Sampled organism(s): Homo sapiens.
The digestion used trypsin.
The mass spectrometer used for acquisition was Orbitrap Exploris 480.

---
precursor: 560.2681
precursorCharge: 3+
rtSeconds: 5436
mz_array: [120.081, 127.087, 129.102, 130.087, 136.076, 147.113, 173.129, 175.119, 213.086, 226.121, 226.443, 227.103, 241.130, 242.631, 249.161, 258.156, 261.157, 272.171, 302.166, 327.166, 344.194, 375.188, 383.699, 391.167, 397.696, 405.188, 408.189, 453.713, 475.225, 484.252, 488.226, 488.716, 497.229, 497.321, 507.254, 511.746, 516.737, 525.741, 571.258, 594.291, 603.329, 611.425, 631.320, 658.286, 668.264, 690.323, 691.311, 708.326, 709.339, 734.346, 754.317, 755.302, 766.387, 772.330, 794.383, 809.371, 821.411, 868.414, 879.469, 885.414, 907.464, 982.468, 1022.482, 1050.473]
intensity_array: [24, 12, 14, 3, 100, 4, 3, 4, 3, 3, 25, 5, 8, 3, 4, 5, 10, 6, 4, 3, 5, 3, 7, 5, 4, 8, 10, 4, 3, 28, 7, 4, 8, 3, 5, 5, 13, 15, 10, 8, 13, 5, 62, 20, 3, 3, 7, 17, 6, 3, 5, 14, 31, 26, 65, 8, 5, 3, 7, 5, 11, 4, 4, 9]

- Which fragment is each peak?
  - y1, 147.113
- y2, 261.157
- y3, 408.189
- y4, 571.258
- y5, 658.286
- y6, 772.330
- y7, 885.414
- b2, 258.156
- b4, 484.252
- b4^2+, 242.631
- b5, 631.320
- b6, 794.383
- b6^2+, 397.696
- b7, 907.464
- y1-H2O, 129.102
- y1-NH3, 130.087
- y3-CH4SO, 344.194
- y3-NH3, 391.167
- y4-CH4SO, 507.254
- y5-CH4SO, 594.291
- y6-H2O, 754.317
- y6-NH3, 755.302
- y7-CH4SO, 821.411
- b2-NH3, 241.130
- a5, 603.329
- a6, 766.387
- a7, 879.469
- int PE, 227.103
- imm F, 120.081
- imm Y, 136.076

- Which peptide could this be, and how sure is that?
  #1 TRPEFYLNSYM[+15.9949]NK, secure, 99%

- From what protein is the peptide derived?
  Collagen alpha-3(VI) chain (COL6A3, P12111), residues 1076 to 1088.

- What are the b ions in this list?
  b2, b4, b5, b6 and b7.

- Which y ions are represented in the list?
  y1, y2, y3, y4, y5, y6 and y7.